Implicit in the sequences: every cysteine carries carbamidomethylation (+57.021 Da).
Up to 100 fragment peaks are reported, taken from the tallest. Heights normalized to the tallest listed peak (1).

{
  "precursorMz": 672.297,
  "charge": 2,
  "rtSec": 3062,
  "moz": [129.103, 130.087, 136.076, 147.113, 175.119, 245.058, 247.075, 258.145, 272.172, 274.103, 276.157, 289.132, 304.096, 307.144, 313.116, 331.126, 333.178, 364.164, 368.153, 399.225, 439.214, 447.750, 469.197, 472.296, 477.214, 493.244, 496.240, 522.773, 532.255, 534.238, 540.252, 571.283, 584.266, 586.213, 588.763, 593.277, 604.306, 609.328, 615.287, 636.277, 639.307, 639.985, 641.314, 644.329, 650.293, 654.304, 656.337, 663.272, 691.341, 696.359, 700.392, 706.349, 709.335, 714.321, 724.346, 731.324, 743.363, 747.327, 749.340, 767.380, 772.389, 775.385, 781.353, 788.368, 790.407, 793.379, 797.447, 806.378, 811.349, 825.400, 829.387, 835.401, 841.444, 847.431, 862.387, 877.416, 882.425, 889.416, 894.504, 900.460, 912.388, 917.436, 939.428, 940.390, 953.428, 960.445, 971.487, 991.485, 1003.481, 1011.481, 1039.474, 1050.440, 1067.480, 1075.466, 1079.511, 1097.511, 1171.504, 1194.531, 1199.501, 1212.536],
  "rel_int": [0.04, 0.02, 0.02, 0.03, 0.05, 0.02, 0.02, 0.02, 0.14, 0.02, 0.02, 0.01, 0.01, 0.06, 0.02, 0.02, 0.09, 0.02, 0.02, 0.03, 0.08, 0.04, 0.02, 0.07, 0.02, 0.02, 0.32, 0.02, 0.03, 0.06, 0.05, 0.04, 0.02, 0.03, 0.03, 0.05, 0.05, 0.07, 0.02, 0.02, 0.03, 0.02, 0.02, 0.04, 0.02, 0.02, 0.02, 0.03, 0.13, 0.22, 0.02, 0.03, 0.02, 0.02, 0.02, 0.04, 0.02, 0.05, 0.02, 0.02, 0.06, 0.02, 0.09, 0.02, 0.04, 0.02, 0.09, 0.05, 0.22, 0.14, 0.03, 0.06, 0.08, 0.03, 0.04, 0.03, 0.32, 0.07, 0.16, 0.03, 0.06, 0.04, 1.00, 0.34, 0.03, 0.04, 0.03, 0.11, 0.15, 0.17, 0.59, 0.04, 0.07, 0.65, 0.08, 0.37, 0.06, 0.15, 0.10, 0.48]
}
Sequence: MN[Deamidated]GTGGESIYGEK
Assignment confidence: high
Elemental formula: C55H86N14O23S | Theoretical neutral mass: 1342.5711 Da | Share of listed intensity explained: 29% | Bonds covered: 11 of 12 | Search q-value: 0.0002 | Protein match: peptidylprolyl isomerase (BN1205_043590, B9Q019) | Species: Toxoplasma gondii | Precursor neutral mass: 1342.579 Da | Stretches of unproven order: T4-G5
Assigned peaks: y(12)+ at 1212.54, y(11)+ at 1097.51, y(8)+ at 882.43, y(4)+ at 496.24, y(6)+ at 696.36, y(12)-H2O+ at 1194.53, y(7)+ at 825.40, y(3)+ at 333.18, y(11)-H2O+ at 1079.51, y(5)+ at 609.33, y(11)-H2O++ at 540.25, y(1)-H2O+ at 129.10, y(1)+ at 147.11, y(2)-H2O+ at 258.15, Y immonium at 136.08, y(1)-NH3+ at 130.09, b(2)+ at 247.08, N[Deamidated]GT internal at 274.10, N[Deamidated]GTG internal at 331.13, y(2)+ at 276.16, b(3)+ at 304.10

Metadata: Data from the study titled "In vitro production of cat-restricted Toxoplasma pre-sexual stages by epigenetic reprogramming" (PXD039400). Species listed for the study: Homo sapiens and Toxoplasma gondii RH. Digest: trypsin. The experiment used Q Exactive HF as its mass spectrometer.